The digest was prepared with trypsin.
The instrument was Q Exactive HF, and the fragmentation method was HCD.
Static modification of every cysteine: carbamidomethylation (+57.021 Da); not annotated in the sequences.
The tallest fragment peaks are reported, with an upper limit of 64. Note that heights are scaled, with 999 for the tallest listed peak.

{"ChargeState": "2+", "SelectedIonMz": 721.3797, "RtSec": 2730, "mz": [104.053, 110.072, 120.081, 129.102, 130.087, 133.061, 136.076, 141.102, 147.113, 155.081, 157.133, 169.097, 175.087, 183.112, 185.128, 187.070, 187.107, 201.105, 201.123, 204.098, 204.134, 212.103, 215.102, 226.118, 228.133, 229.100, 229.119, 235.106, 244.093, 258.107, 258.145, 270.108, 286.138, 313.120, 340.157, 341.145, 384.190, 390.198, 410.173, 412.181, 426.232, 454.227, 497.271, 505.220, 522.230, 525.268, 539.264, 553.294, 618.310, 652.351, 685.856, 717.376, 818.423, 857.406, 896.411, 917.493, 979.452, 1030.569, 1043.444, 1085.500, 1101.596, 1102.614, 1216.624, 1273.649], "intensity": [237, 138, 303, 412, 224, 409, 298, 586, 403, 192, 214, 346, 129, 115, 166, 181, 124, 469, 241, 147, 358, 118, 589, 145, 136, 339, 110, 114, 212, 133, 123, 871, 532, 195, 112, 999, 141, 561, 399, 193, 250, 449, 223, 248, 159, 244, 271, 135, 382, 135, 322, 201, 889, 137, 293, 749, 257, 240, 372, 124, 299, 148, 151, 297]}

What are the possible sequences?
1. APGDALVTVLDGEGK	0.99

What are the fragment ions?
m/z 147.113: y1
m/z 204.134: y2
m/z 390.198: y4
m/z 505.220: y5
m/z 618.310: y6
m/z 717.376: y7
m/z 818.423: y8
m/z 917.493: y9
m/z 1030.569: y10
m/z 1101.596: y11
m/z 1216.624: y12
m/z 1273.649: y13
m/z 685.856: y14^2
m/z 169.097: b2
m/z 226.118: b3
m/z 341.145: b4
m/z 412.181: b5
m/z 525.268: b6
m/z 129.102: y1-H2O
m/z 130.087: y1-NH3
m/z 187.107: y2-NH3
m/z 141.102: a2
m/z 384.190: a5
m/z 497.271: a6
m/z 155.081: internal PG
m/z 157.133: internal AL-CO
m/z 183.112: internal VT-H2O
m/z 185.128: internal AL
m/z 187.070: internal DA
m/z 201.123: internal VT
m/z 229.119: internal LD
m/z 244.093: internal GDA
m/z 270.108: internal PGD
m/z 286.138: internal LDG
m/z 454.227: internal PGDAL
m/z 553.294: internal PGDALV

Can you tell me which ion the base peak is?
m/z 341.145, ion b4, the first 4 residues (APGD), charge 1+.

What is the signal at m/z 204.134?
The signal at m/z 204.134 is annotated y2: the last 2 residues (GK), charge 1+.

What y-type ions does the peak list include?
y1, y2, y4, y5, y6, y7, y8, y9, y10, y11, y12, y13 and y14.

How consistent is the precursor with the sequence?
The deviation from the calculated m/z of 721.3803 is -0.8 ppm.